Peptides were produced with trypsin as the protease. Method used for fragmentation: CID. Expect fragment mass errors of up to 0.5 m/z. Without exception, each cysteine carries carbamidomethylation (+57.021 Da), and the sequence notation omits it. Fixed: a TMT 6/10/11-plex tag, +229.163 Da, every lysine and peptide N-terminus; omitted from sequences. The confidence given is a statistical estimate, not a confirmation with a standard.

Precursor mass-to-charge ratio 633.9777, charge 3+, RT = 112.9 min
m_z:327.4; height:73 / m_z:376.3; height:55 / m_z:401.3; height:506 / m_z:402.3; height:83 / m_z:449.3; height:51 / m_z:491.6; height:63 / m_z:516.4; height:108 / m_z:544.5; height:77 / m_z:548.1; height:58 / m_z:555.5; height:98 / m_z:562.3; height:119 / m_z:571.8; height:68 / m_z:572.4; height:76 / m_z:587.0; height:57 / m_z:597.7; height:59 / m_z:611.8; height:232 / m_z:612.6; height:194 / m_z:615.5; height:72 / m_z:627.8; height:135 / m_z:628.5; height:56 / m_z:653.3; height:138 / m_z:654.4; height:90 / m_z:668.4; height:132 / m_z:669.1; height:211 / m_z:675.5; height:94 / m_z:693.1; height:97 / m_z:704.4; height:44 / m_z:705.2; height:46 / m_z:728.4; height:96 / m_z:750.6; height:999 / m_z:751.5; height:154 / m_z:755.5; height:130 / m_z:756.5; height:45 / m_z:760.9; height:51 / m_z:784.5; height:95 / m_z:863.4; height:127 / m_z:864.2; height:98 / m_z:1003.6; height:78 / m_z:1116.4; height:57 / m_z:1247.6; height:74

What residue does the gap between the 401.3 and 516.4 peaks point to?
Peak-to-peak difference 115.1; matches aspartate (D), residue mass 115.0.

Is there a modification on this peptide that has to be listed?
No, none.

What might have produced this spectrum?
ALNSLCDLMHDPER (0.99)

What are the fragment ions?
401.3 -> y3; 516.4 -> y4; 653.3 -> y5; 327.4 -> y5++; 784.5 -> y6; 449.3 -> y7++; 587.0 -> y9++; 728.4 -> b5; 1003.6 -> b7; 1247.6 -> b9; 693.1 -> b10++; 750.6 -> b11++; 863.4 -> b13++; 402.3 -> y3 isotope

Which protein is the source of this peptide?
Dynein axonemal assembly factor 5 TPR repeats domain-containing protein (rsph14, A0A671UL82), residues 40 to 53.

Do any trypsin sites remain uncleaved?
Zero.